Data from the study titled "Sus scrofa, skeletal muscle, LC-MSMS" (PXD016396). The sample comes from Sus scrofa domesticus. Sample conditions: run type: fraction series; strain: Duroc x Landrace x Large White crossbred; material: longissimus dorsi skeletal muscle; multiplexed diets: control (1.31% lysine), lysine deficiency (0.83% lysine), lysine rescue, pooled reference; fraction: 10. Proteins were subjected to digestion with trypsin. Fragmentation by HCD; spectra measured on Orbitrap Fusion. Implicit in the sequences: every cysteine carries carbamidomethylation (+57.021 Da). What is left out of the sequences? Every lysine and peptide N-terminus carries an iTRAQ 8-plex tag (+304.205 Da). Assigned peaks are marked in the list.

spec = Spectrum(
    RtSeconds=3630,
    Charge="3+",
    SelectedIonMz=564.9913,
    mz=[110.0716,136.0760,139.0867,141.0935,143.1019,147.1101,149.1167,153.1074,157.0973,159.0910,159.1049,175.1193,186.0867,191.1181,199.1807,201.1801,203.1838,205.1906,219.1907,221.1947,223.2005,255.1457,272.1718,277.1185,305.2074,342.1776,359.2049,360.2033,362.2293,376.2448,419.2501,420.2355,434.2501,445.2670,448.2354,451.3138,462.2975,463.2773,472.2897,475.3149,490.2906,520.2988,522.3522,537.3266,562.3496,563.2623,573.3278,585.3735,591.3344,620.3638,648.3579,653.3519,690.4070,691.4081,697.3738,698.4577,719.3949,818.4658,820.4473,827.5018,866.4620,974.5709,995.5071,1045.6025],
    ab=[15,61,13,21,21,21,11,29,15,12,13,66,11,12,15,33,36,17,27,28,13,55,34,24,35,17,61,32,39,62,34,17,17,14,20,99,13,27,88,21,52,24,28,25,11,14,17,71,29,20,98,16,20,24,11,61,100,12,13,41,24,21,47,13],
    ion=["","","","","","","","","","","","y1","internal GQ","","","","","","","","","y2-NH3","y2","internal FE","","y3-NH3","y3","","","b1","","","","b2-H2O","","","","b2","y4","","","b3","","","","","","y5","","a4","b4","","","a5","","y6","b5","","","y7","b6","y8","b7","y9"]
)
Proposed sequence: ASGQAFELILSPR, 0.99
Modified residues: only the fixed ones; Elemental formula: C69[13C]7H125N20[15N]O22; Calculated mass: 1691.9513 Da; Error: +0.4 ppm; Backbone bonds with an ion: 12 of 12; Protein: Stathmin (STMN1, Q6DUB7); Residues: 15-27; Observed mass: 1691.952 Da; Order taken from the database: none